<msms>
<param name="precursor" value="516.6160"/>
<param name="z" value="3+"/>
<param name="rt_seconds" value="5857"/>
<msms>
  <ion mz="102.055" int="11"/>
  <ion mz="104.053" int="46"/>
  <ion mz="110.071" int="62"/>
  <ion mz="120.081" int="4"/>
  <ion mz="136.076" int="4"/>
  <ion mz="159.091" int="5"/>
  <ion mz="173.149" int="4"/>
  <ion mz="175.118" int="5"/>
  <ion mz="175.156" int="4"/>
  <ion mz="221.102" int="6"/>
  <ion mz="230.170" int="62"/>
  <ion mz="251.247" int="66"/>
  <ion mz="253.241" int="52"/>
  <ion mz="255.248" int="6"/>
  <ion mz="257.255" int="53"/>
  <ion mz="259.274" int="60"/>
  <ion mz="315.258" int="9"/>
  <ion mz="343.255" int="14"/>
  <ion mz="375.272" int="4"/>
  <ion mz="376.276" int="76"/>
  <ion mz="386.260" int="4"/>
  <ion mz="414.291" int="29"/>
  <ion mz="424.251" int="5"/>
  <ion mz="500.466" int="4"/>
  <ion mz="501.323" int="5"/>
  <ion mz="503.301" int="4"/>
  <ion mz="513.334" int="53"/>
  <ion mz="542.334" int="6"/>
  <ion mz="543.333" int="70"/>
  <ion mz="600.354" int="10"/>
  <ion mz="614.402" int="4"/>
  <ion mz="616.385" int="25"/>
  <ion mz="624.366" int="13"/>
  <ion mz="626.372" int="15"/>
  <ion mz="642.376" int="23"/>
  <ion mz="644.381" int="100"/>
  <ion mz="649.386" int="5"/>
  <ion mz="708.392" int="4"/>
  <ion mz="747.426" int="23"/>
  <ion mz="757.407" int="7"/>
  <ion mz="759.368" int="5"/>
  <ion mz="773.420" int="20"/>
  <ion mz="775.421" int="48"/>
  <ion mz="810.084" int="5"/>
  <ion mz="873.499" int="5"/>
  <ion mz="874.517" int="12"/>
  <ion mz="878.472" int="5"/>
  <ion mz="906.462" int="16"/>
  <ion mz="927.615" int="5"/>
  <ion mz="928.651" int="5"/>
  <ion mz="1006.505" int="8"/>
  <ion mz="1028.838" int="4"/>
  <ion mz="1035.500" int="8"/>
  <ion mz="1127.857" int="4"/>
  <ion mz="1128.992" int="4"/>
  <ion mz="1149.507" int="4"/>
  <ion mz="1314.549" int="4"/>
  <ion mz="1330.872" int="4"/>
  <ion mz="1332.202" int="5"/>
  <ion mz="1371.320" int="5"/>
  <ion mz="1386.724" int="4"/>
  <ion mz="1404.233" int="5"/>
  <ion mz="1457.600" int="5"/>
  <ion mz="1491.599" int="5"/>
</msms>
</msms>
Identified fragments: 102.055 = Imm-E | 104.053 = Imm-M | 110.071 = Imm-H | 230.170 = cleaved tag | 315.258 = a1 | 343.255 = b1 | 376.276 = y1 | 414.291 = b2 | 513.334 = y2 | 543.333 = b3 | 616.385 = a4 | 624.366 = y3-H2O | 626.372 = b4-H2O | 642.376 = y3 | 644.381 = b4 | 747.426 = a5 | 757.407 = b5-H2O | 773.420 = y4 | 775.421 = b5 | 878.472 = a6 | 906.462 = b6 | 1035.500 = b7
Proposed peptide: [TMT6plex]-LAETMMEHK[TMT6plex] (prob. 99%)
Mods: a TMT 6/10/11-plex tag on the N-terminus and a TMT 6/10/11-plex tag on K9; Elemental formula: C61[13C]8H116N14[15N]2O19S2; Calculated mass: 1546.8253 Da; Error: +0.6 ppm; Share of listed intensity explained: 64%

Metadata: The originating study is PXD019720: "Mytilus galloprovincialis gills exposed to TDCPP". The sample originates from Mytilus galloprovincialis. Sample conditions: run type: fraction series; material: gills; mixed conditions: control, solvent control (acetone) and TDCPP 10 µg/L at 7 and 28 days; extract: high pH reversed-phase peptide fraction; fraction: fraction 4. The proteins had been digested by trypsin. The spectra were recorded on LTQ Orbitrap Elite.